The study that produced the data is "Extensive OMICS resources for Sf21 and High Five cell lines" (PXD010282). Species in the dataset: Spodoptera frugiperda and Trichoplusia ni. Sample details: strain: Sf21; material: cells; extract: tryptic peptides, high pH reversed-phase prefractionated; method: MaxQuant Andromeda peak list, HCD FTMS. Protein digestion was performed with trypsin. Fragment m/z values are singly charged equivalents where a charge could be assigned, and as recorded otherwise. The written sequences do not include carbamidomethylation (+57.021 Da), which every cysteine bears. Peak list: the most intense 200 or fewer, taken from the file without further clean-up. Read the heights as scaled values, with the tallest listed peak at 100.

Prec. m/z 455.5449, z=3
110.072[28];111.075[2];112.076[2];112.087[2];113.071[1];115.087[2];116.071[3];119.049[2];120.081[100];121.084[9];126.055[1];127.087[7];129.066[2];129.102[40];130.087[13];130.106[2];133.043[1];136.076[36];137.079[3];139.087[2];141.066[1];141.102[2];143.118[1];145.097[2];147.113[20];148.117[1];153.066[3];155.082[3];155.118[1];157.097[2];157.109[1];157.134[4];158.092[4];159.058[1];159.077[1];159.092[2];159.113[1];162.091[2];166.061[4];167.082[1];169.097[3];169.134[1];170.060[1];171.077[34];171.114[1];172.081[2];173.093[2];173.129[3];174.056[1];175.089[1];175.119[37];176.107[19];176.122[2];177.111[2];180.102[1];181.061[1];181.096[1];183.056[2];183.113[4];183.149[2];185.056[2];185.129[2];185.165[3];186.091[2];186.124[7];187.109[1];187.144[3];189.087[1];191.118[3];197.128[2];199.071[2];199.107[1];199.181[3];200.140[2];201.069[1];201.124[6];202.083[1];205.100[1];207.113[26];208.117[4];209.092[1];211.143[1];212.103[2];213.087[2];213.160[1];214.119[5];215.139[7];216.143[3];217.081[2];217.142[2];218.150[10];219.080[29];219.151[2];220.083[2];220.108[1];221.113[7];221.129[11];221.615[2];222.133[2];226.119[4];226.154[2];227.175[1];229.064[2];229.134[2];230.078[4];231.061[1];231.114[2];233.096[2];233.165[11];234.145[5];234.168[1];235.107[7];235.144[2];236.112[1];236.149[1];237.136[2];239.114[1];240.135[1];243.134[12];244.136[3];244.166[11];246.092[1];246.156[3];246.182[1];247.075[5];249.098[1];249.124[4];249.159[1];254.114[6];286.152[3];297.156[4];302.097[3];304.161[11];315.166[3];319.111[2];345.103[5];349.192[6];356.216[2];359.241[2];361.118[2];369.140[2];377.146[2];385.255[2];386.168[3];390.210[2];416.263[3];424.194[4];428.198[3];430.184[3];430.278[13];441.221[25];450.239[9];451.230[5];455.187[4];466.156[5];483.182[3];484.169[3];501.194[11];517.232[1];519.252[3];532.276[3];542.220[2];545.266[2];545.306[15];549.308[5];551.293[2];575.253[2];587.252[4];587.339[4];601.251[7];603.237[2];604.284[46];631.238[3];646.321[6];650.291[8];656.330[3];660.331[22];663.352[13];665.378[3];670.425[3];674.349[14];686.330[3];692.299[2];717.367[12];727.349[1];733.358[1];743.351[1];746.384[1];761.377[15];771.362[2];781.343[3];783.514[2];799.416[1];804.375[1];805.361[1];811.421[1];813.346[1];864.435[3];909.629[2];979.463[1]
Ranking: {"[+27.9949]-KDNDFIYHER": 0.40, "another sequence or form": 0.60}
Precursor neutral mass: 1363.613 Da
Matched peaks:
120.081  immonium F
604.284  y4
129.102  a1
175.119  y1
136.076  immonium Y
110.072  immonium H
441.221  y3
717.367  y5
501.194  b4
304.161  y2
121.084  immonium F isotope
221.113  y3++
254.114  b2-H2O
345.103  int DND
158.092  y1-NH3
230.078  int DN
587.252  y4-NH3
424.194  y3-NH3
631.238  b5-NH3
386.168  b3
137.079  immonium Y isotope
484.169  b4-NH3
864.435  y6
286.152  y2-H2O
483.182  b4-H2O
130.106  a1 isotope
112.087  immonium R-NH3
369.140  b3-NH3
377.146  int NDF
221.615  y3++ isotope
157.097  b1
176.122  y1 isotope
111.075  immonium H isotope
202.083  int DN-CO
157.109  y1-H2O
979.463  y7